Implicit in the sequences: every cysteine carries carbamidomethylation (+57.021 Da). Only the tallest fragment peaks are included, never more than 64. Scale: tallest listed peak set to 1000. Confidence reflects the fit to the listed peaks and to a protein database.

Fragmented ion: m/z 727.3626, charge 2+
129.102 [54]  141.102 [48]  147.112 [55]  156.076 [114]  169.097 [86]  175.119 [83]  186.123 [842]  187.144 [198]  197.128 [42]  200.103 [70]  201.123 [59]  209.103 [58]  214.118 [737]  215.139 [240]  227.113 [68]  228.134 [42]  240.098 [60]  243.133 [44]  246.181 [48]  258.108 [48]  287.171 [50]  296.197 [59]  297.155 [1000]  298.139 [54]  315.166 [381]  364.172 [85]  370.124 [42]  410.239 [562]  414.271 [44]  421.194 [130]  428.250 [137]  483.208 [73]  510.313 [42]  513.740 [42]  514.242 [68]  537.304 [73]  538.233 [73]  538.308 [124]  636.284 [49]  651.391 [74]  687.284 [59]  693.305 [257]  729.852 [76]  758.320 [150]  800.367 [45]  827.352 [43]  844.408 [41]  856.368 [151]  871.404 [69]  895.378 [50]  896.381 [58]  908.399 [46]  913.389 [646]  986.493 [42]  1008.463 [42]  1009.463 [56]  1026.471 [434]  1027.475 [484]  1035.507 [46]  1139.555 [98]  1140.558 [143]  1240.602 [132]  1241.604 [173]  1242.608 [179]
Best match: NVTIIGYGSQGHAH (secure)
PTMs: none | Molecular formula: C63H96N20O20 | Calculated monoisotopic mass: 1452.7110 Da | Explained intensity: 77% | Bonds covered: 11 of 13 | Observed mass: 1452.711 Da | Peptide ends: one end was not made by the enzyme | Residues the ladder does not order: N1-V2, S9-Q10
Fragment matches: 156.076 is y1 | 186.123 is a2 | 187.144 is int. TI-CO | 197.128 is int. TI-H2O | 201.123 is int. VT | 209.103 is y2-H2O | 214.118 is b2 | 215.139 is int. TI | 227.113 is y2 | 287.171 is a3 | 297.155 is b3-H2O | 298.139 is b3-NH3 | 315.166 is b3 | 364.172 is y3 | 410.239 is b4-H2O | 421.194 is y4 | 428.250 is b4 | 513.740 is y10^2 | 636.284 is y6 | 693.305 is y7 | 856.368 is y8 | 895.378 is y9-H2O | 913.389 is y9 | 1008.463 is y10-H2O | 1026.471 is y10 | 1027.475 is y10 13C | 1139.555 is y11 | 1240.602 is y12 | 1241.604 is y12 13C | 1242.608 is y12 13C2

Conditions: The peptides come from proteins digested with trypsin. Instrument used: Orbitrap Fusion. Fragmentation used: HCD.